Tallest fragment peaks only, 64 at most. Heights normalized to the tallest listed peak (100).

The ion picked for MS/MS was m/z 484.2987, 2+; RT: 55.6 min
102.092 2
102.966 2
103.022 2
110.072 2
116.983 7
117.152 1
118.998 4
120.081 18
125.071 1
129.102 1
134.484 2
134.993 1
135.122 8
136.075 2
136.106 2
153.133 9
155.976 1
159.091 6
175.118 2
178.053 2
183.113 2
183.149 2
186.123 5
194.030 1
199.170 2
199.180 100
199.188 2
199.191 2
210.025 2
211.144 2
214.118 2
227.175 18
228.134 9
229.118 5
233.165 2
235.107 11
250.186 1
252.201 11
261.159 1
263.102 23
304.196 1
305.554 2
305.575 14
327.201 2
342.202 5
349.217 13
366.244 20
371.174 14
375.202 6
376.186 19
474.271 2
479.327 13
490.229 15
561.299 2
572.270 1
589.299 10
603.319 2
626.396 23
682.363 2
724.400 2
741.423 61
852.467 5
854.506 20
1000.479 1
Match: LLDFLNVK(+6)
Assignment confidence: very strong
Mods: a heavy SILAC label on K8
Error: -1.8 ppm
Protein: Divergent protein kinase domain 2A (Dipk2a, Q3USZ8)
Position in protein: 82-89
Species: Mus musculus
Residues the ladder does not order: none
Interpreted peaks:
153.133: y1
252.201: y2
366.244: y3
479.327: y4
626.396: y5
741.423: y6
854.506: y7
227.175: b2
342.202: b3
135.122: y1-H2O
136.106: y1-NH3
349.217: y3-NH3
724.400: y6-NH3
199.180: a2
186.123: NV-CO internal
214.118: NV internal
228.134: LN internal
229.118: LD internal
233.165: FL-CO internal
235.107: DF-CO internal
261.159: FL internal
263.102: DF internal
327.201: LNV internal
375.202: FLN internal
376.186: LDF internal
474.271: FLNV internal
490.229: DFLN internal
120.081: immonium F

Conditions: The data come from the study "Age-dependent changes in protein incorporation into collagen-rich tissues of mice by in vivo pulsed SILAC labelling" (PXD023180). Source organism: Mus musculus. Proteolytic enzyme: trypsin. The fragments were produced by HCD.